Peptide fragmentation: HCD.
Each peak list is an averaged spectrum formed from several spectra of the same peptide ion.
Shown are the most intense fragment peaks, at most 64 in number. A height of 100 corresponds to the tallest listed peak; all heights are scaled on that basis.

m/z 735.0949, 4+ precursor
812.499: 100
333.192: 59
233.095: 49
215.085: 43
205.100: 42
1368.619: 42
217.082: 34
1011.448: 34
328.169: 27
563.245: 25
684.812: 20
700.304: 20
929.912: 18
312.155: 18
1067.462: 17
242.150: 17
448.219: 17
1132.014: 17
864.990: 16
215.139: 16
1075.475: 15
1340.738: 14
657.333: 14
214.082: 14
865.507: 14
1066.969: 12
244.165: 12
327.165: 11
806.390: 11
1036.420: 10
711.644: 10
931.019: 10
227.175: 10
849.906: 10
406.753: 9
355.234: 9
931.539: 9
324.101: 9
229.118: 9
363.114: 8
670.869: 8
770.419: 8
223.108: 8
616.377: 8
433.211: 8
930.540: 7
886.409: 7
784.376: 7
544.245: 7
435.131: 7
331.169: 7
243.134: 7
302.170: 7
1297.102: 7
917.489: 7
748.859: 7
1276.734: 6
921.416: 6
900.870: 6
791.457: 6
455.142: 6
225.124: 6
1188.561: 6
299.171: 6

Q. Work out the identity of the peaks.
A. 205.100 a2, 215.085 b2-H2O, 215.139 int(TI), 217.082 int(SE), 225.124 int(EL-H2O), 227.175 int(LL), 233.095 b2, 242.150 int(LQ), 243.134 int(EL), 302.170 int(TIS), 324.101 int(YC(+57.02)), 328.169 b3-H2O, 333.192 y2, 355.234 int(LLQ), 363.114 int(C(+57.02)MA), 433.211 b4, 448.219 y3, 455.142 int(YC(+57.02)M), 544.245 b5-H2O, 563.245 y4, 657.333 b6-H2O, 684.812 y12 2+, 700.304 y5, 748.859 y13 2+, 770.419 b7-H2O, 784.376 y14 2+, 849.906 y15 2+, 886.409 y7, 929.912 y16 2+, 1011.448 y17 2+, 1066.969 y18-NH3 2+, 1067.462 y18-NH3 2+ iso1, 1075.475 y18 2+, 1132.014 y19 2+, 1188.561 y20 2+, 1368.619 y12

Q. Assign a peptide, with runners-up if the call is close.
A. MTISELLQYC(+57.02)MAKPGAEQSVHN(+0.98)DWK
Match confidence: 99%